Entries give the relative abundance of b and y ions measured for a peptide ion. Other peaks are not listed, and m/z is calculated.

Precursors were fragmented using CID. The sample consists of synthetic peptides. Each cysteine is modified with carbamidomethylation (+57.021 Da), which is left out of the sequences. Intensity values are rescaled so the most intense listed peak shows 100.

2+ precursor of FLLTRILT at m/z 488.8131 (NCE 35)
<pre>
233.150|68 y2
261.160|53 b2
302.195|2 y5(2+)
346.234|2 y3
358.737|3 y6(2+)
372.742|16 b6(2+)
374.244|11 b3
415.279|45 y7(2+)
429.284|63 b7(2+)
475.292|4 b4
502.335|6 y4
603.382|28 y5
631.393|8 b5
716.466|100 y6
744.477|42 b6
829.551|1 y7
857.561|32 b7
</pre>

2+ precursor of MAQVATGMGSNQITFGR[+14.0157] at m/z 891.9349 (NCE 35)
<pre>
331.143|8 b3
393.224|13 y3
430.212|10 b4
494.272|56 y4
501.249|15 b5
562.779|1 y10(2+)
591.290|4 y11(2+)
602.297|18 b6
607.356|18 y5
641.814|11 y12(2+)
659.318|12 b7
677.333|1 y13(2+)
726.867|4 y14(2+)
735.415|12 y6
790.359|52 b8
826.415|3 y16(2+)
847.380|18 b9
849.458|27 y7
934.412|9 b10
936.490|29 y8
993.511|100 y9
1048.455|6 b11
1124.552|29 y10
1176.514|9 b12
1181.573|64 y11
1282.621|53 y12
1289.598|35 b13
1353.658|33 y13
1390.645|13 b14
1452.726|8 y14
1537.714|16 b15
1594.735|4 b16
</pre>

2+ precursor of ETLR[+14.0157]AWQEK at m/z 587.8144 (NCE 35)
<pre>
231.098|6 b2
257.653|32 b4(2+)
276.155|32 y2
293.171|3 b5(2+)
295.650|1 y4(2+)
331.169|3 y5(2+)
344.182|5 b3
386.211|12 b6(2+)
404.214|15 y3
416.227|9 y6(2+)
450.240|6 b7(2+)
472.769|43 y7(2+)
514.298|47 b4
514.762|14 b8(2+)
523.293|65 y8(2+)
661.330|23 y5
771.415|43 b6
831.447|6 y6
899.473|100 b7
944.531|8 y7
1028.516|79 b8
1045.579|5 y8
</pre>

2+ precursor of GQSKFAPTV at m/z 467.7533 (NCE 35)
<pre>
186.087|14 b2
219.134|2 y2
273.119|5 b3
316.187|53 y3
358.690|2 b7(2+)
387.224|7 y4
401.214|12 b4
409.214|100 b8(2+)
534.292|2 y5
548.283|5 b5
619.320|56 b6
662.387|5 y6
749.419|33 y7
817.420|26 b8
</pre>

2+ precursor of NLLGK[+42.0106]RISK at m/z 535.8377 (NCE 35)
<pre>
228.134|22 b2
234.145|8 y2
284.676|2 b5(2+)
337.221|2 y5(2+)
341.218|28 b3
347.229|3 y3
365.732|4 y6(2+)
398.240|4 b4
419.269|1 b7(2+)
422.274|65 y7(2+)
462.785|5 b8(2+)
478.816|30 y8(2+)
503.330|22 y4
568.345|3 b5
673.436|14 y5
724.446|5 b6
730.457|100 y6
837.531|20 b7
843.541|78 y7
924.562|24 b8
</pre>

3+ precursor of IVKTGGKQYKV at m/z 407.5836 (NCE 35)
<pre>
118.086|2 y1
213.160|12 b2
221.655|3 b4(2+)
246.181|5 y2
269.155|2 y4(2+)
333.203|2 y5(2+)
341.255|4 b3
342.724|8 b7(2+)
390.224|23 y7(2+)
440.748|10 y8(2+)
442.302|32 b4
488.285|2 b9(2+)
499.324|2 b5
504.795|100 y9(2+)
537.303|7 y4
552.332|29 b10(2+)
554.330|35 y10(2+)
556.345|2 b6
684.440|3 b7
880.489|5 y8
975.562|1 b9
</pre>

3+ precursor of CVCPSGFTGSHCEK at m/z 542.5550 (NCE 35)
<pre>
260.106|13 b2
359.153|2 y6(2+)
409.677|5 y7(2+)
420.137|12 b3
436.186|2 y3
511.722|3 y9(2+)
555.238|4 y10(2+)
573.245|2 y4
595.740|1 b11(2+)
604.222|63 b5
660.277|2 y5
661.243|3 b6
675.755|4 b12(2+)
683.779|100 y12(2+)
717.298|7 y6
733.314|3 y13(2+)
740.276|2 b13(2+)
808.312|2 b7
818.346|4 y7
</pre>

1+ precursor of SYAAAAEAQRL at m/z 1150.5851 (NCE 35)
<pre>
322.140|1 b3
393.177|3 b4
416.262|3 y3
464.214|7 b5
487.299|73 y4
535.251|7 b6
616.341|5 y5
664.294|14 b7
687.378|8 y6
735.331|12 b8
758.416|12 y7
829.453|15 y8
863.389|6 b9
900.490|17 y9
1019.490|100 b10
1063.553|6 y10
</pre>